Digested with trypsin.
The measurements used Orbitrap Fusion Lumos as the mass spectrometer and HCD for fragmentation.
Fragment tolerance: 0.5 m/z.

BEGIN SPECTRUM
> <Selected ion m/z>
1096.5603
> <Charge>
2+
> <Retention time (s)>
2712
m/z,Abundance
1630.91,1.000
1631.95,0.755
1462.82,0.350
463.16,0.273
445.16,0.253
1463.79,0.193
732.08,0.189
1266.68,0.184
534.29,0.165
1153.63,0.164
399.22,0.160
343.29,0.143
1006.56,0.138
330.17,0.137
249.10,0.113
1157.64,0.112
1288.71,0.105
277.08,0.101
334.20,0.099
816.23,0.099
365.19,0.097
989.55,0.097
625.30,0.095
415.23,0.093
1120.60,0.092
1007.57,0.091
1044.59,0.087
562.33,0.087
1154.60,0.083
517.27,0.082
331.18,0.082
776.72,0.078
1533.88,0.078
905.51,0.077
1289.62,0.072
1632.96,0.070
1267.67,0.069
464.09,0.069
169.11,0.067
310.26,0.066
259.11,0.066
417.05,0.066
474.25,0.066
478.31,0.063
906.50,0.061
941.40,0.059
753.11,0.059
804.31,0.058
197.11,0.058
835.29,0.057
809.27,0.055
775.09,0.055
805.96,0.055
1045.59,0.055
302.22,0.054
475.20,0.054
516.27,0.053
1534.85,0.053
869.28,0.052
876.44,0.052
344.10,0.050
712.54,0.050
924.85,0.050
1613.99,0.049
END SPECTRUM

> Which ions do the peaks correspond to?
y3 +PVK at 343.29 | y4 +M at 474.25 | y7 +NCI at 804.31 | y8 +T at 905.51 | y9 +T at 1006.56 | y10 +F at 1153.63 | y11 +L at 1266.68 | y13 +PV at 1462.82 | y13 2+ at 732.08 | y14 +A at 1533.88 | y15 +P at 1630.91 | y15 2+ at 816.23 | b2 +EF at 277.08 | b4 +AD at 463.16 | b5 +V at 562.33 | y9-NH3 at 989.55 | y15-NH3 at 1613.99 | b2-H2O at 259.11 | b3-H2O at 330.17 | b4-H2O at 445.16 | b8-H2O at 809.27 | a2 at 249.10 | a5 at 534.29 | b4 M+1 at 464.09 | y9 M+1 at 1007.57 | y10 M+1 at 1154.60 | y11 M+1 at 1267.67 | y13 M+1 at 1463.79 | y14 M+1 at 1534.85 | y15 M+1 at 1631.95

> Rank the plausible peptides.
EFADVPAPVLFTTNCIMPVK 99%

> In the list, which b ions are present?
b2, b4 and b5.